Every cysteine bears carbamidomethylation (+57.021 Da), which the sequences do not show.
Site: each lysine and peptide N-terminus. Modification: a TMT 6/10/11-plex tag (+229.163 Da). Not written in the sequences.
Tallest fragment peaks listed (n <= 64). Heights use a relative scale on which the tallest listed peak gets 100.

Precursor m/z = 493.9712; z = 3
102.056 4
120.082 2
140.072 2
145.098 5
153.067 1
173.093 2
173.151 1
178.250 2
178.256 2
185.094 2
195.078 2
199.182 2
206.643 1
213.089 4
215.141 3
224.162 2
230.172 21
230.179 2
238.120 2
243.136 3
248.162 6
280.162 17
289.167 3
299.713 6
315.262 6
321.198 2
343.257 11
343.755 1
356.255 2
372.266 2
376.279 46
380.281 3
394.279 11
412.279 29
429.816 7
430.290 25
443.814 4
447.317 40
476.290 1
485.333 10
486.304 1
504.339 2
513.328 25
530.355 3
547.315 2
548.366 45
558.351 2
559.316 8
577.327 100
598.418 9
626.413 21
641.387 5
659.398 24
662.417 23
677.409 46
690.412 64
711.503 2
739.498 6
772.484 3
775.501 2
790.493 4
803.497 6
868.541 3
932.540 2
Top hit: ISM[Oxidation]LLETAK
Confidence in the match: very strong, 99%
Alternative assignments: none close
Modified residues: oxidation on M3 | Intensity explained: 82% | Bonds covered: 8 of 8 | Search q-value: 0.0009 | Protein match: Citryl-CoA lyase (Dhaf_3086, B8G048) | Observed mass: 1478.892 Da
Ion assignments: Imm-E 102.056, internal-TA-CO 145.098, internal-TA 173.093, internal-LE-CO 215.141, y2^2 224.162, cleaved tag 230.172, internal-LE 243.136, a1 315.262, b1 343.257, y1 376.279, b2-H2O 412.279, b2 430.290, y2 447.317, b3-CH4SO 513.328, y3-H2O 530.355, y3 548.366, b3-H2O 559.316, b3 577.327, b4-CH4SO 626.413, y4-H2O 659.398, a4 662.417, y4 677.409, b4 690.412, b5-CH4SO 739.498, y5-H2O 772.484, a5 775.501, y5 790.493, b5 803.497, b6-CH4SO 868.541, b6 932.540

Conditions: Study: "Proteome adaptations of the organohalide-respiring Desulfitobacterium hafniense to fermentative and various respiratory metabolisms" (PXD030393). Sampled organism(s): Desulfitobacterium hafniense DCB-2. Sample conditions: strain: DCB-2; material: cells; extract: OFF-Gel peptide fraction; fraction: 05. The digestion used trypsin. These are HCD spectra acquired on Orbitrap Fusion Lumos.